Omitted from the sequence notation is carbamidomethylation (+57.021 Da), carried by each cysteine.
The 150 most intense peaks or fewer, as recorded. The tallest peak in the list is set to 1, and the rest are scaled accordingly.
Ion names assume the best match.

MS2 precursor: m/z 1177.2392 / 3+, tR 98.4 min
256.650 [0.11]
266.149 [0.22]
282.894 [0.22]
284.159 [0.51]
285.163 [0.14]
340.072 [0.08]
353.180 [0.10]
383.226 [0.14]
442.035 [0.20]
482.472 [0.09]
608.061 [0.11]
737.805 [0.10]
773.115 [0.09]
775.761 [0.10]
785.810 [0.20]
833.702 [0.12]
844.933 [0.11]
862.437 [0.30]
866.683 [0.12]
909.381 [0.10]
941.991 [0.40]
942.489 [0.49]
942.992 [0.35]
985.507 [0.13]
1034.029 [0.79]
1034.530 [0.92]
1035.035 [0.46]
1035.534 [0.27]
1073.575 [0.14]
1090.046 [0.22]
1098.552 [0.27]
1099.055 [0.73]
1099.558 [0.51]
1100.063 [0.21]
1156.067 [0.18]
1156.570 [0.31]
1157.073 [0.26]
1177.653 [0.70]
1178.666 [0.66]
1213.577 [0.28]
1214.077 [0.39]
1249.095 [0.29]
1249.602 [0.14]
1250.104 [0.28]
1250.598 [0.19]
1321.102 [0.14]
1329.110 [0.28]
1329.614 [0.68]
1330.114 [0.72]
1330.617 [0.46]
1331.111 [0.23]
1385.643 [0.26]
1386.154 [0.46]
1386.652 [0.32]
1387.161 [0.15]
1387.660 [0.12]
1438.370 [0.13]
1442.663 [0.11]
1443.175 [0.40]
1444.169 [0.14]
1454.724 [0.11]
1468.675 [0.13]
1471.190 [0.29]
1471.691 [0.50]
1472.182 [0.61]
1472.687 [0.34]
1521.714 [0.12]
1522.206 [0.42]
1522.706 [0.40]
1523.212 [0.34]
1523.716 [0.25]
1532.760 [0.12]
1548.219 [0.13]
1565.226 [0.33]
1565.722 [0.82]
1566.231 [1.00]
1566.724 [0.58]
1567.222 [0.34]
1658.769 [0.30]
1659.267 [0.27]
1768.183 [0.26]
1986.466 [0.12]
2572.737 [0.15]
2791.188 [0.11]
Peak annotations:
284.159 b3-H2O
285.163 b3-H2O M+1
383.226 b4-H2O
844.933 y14²⁺
862.437 y7
941.991 y16²⁺
942.489 y16²⁺ M+1
942.992 y16²⁺ M+2
985.507 y17²⁺
1034.029 y18²⁺
1034.530 y18²⁺ M+1
1035.035 y18²⁺ M+2
1035.534 y18²⁺ M+3
1090.046 y19-NH3²⁺
1098.552 y19²⁺
1156.067 y20²⁺
1156.570 y20²⁺ M+1
1157.073 y20²⁺ M+2
1213.577 y21²⁺
1214.077 y21²⁺ M+1
1249.095 y22²⁺
1249.602 y22²⁺ M+1
1250.104 y22²⁺ M+2
1250.598 y22²⁺ M+3
1329.110 y23²⁺
1329.614 y23²⁺ M+1
1330.114 y23²⁺ M+2
1330.617 y23²⁺ M+3
1385.643 y24²⁺
1386.154 y24²⁺ M+1
1386.652 y24²⁺ M+2
1387.161 y24²⁺ M+3
1442.663 y25²⁺
1471.190 y26²⁺
1471.691 y26²⁺ M+1
1472.182 y26²⁺ M+2
1472.687 y26²⁺ M+3
1521.714 y27²⁺
1522.206 y27²⁺ M+1
1522.706 y27²⁺ M+2
1523.212 y27²⁺ M+3
1532.760 y13
1548.219 b29²⁺
1565.226 y28²⁺
1565.722 y28²⁺ M+1
1566.231 y28²⁺ M+2
1566.724 y28²⁺ M+3
Assignment: ITSVSTGNLCADDEPSPPRPEAYPIPTQTYPR
Reliability: 0.99
Modified residues: only the fixed ones | Chemical formula: C153H237N41O53S | Calculated monoisotopic mass: 3528.6831 Da | Precursor mass error: +3.6 ppm | Matched intensity: 68% | Protein: Afadin (AFDN, A0A671V565) | Species: Sparus aurata | Order not shown by the fragments: I1-V4, P20-I25, P26-T29, Y30-R32

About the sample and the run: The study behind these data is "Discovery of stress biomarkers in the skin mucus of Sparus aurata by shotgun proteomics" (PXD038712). Organism: Sparus aurata. Sample conditions: material: skin mucus; treatment: hypoxia. The proteins underwent trypsin digestion. Acquisition instrument: Q Exactive.